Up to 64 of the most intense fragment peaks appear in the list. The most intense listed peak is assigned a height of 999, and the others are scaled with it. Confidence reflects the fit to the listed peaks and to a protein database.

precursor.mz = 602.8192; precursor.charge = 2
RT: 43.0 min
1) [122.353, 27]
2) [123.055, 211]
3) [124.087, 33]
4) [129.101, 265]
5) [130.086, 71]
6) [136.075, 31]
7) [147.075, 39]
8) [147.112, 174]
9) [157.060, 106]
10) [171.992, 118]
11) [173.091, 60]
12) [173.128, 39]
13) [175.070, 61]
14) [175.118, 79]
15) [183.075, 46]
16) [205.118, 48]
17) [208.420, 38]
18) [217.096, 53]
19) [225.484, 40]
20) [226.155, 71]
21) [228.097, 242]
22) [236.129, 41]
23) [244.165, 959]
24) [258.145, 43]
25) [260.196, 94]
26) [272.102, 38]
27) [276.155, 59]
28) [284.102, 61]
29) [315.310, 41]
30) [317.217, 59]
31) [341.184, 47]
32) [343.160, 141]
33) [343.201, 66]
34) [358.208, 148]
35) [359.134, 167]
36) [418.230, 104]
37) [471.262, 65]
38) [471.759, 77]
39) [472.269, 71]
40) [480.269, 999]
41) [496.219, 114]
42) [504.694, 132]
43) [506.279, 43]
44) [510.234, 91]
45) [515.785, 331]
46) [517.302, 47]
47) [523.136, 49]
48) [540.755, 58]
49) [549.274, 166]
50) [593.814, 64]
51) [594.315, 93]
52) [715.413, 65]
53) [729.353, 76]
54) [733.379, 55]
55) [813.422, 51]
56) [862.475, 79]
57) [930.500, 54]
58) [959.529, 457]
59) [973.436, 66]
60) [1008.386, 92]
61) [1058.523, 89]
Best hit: SSAPFSRPVEK - 0.99
Backbone bonds with an ion: 7 of 10
Residues whose order the peaks leave open: S6-R7, P8-V9
Marked peaks: 129.101 [y1-H2O], 130.086 [y1-NH3], 147.075 [a2], 147.112 [y1], 157.060 [b2-H2O], 175.070 [b2], 228.097 [b3-H2O], 258.145 [y2-H2O], 276.155 [y2], 343.160 [b4], 358.208 [y6++], 471.262 [y8-H2O++], 471.759 [y8-NH3++], 472.269 [y4], 480.269 [y8++], 515.785 [y9++], 593.814 [prec-H2O++], 594.315 [prec-H2O++ iso1], 715.413 [y6], 862.475 [y7], 959.529 [y8], 1058.523 [b10]

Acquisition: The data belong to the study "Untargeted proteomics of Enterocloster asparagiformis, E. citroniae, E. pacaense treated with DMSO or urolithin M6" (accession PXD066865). Recorded for this sample: material: cell lysate; treatment: vehicle (DMSO); time: 4 h. Protease for the digest: trypsin. Source instrument: Orbitrap Fusion.